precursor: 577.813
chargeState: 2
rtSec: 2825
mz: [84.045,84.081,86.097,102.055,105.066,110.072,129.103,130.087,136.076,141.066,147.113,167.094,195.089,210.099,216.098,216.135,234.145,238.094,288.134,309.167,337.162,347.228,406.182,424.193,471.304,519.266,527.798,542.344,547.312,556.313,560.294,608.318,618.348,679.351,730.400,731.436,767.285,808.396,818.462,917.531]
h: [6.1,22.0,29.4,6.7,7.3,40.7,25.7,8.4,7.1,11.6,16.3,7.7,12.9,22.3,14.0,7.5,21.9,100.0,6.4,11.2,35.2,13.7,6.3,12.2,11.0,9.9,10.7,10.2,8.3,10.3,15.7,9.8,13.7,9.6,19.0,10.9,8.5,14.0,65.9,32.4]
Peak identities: y1 at 147.113, y2 at 234.145, y3 at 347.228, y5 at 547.312, y6 at 618.348, y7 at 731.436, y8 at 818.462, y9 at 917.531, y10^2 at 527.798, b2 at 238.094, b3 at 337.162, b4 at 424.193, b6 at 608.318, b7 at 679.351, b8 at 808.396, y1-H2O at 129.103, y1-NH3 at 130.087, y2-H2O at 216.135, b4-H2O at 406.182, b5-H2O at 519.266, a2 at 210.099, a3 at 309.167, E-H2O immonium at 84.045, K-NH3 immonium at 84.081, L/I immonium at 86.097, E immonium at 102.055, H immonium at 110.072
Possible sequences: {"[Carbamyl]-GHVSLAAELSK": "99%"}
Modified residues: carbamylation on the N-terminus
Theoretical neutral mass: 1153.6091 Da
Bond coverage: 10 of 10
Source protein: E3 SUMO-protein ligase RanBP2 (RANBP2, P49792)
Position in protein: 3050-3060
Organism: Homo sapiens
Neutral mass: 1153.611 Da
Residues the ladder does not order: none

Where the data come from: The sample was taken from Homo sapiens. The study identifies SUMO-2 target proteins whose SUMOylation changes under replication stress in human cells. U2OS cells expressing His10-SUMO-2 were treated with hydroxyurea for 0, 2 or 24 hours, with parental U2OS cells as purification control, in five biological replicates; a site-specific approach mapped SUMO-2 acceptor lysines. The sample: strain: U2OS; treatment: hydroxyurea; time: 24 h; extract: His10-SUMO-2 conjugate purification (denaturing). Enzyme used for proteolysis: trypsin. Fragmentation was carried out by HCD.